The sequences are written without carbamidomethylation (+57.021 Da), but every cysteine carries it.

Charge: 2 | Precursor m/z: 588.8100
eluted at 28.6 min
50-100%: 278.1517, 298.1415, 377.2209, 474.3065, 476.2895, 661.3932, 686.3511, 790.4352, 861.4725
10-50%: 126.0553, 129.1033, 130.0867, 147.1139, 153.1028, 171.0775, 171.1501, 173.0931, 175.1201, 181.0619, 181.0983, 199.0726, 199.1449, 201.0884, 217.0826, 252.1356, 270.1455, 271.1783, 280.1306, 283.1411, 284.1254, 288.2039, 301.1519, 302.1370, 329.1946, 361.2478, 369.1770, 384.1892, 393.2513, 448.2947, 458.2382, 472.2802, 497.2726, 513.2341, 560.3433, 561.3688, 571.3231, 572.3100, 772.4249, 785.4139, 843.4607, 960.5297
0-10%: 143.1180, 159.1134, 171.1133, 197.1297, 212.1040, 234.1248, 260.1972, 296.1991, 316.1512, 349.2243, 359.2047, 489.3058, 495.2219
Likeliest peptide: ESVAETAQTIK
P(correct): 99%
Modified residues: none
Chemical formula: C49H85N13O20
Matched intensity: 38%
From protein: Synapse-associated protein 1 (SYAP1, Q96A49)
Labelled peaks: y1-H2O (129.10) | y1-NH3 (130.09) | y1 (147.11) | b2-H2O (199.07) | b2 (217.08) | y2 (260.20) | internal-TAQ-H2O (283.14) | internal-AET-H2O (284.13) | b3-H2O (298.14) | internal-TAQ (301.15) | internal-AET (302.14) | b3 (316.15) | y3 (361.25) | b4-H2O (369.18) | y4-NH3 (472.28) | y4 (489.31) | y5 (560.34) | y6 (661.39) | y7-H2O (772.42) | y7 (790.44) | y8-H2O (843.46) | y8 (861.47) | y9 (960.53)

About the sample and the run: The sample was obtained from Homo sapiens. The method of fragmentation was HCD.